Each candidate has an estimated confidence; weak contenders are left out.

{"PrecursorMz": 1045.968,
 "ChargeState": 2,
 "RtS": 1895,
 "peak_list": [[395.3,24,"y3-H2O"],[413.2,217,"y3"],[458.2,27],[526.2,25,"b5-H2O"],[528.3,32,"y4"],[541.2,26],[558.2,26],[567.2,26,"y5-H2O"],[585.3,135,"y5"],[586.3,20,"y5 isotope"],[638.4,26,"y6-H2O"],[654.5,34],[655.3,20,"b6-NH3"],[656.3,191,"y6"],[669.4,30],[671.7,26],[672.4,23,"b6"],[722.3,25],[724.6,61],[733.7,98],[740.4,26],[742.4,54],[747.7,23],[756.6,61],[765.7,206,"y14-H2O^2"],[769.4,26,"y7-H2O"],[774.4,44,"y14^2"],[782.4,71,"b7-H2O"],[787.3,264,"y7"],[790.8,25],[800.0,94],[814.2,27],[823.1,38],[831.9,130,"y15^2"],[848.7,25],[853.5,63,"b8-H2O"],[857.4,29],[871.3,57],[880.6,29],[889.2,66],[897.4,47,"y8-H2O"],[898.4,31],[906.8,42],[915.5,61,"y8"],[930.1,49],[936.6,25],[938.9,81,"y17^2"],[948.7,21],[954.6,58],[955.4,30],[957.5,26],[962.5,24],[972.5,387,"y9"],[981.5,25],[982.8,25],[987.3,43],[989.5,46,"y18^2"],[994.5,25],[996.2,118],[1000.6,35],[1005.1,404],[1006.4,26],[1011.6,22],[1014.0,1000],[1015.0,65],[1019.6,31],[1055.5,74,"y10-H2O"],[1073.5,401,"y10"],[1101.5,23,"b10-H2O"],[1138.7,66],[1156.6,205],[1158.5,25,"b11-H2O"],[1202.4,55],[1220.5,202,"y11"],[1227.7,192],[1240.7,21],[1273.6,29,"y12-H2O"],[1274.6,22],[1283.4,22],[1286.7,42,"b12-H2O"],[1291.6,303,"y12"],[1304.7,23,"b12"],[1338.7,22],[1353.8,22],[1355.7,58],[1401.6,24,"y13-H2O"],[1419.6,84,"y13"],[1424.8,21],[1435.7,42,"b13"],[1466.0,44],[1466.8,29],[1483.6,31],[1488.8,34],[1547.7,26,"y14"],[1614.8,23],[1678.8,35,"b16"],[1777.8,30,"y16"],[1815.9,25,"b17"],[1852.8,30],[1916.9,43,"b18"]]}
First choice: LTVDDQQAM(+15.99)TGQMAGDHTR
Conf.: 99%
Modified residues: oxidation on M9
Chemical formula: C82H135N27O33S2
Monoisotopic mass: 2089.9157 Da
Matched intensity: 48%
Bonds covered: 18 of 18
Neutral mass: 2089.921 Da
Order not fixed by the main ion series: none

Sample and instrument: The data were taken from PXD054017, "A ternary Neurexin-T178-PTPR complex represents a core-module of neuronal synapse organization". The study covers Mus musculus and Rattus norvegicus. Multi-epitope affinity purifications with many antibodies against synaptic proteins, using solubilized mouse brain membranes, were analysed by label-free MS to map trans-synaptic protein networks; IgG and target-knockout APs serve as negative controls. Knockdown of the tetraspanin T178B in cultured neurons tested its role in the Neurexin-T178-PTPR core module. Experimental condition: material: brain membrane fraction; treatment: affinity purification with anti-NRX1-3; method: Orbitrap Elite, CID top10. Peptides were generated by digestion with trypsin. Peptides were fragmented with CID. The fragment scans are low resolution (about ±0.5 m/z).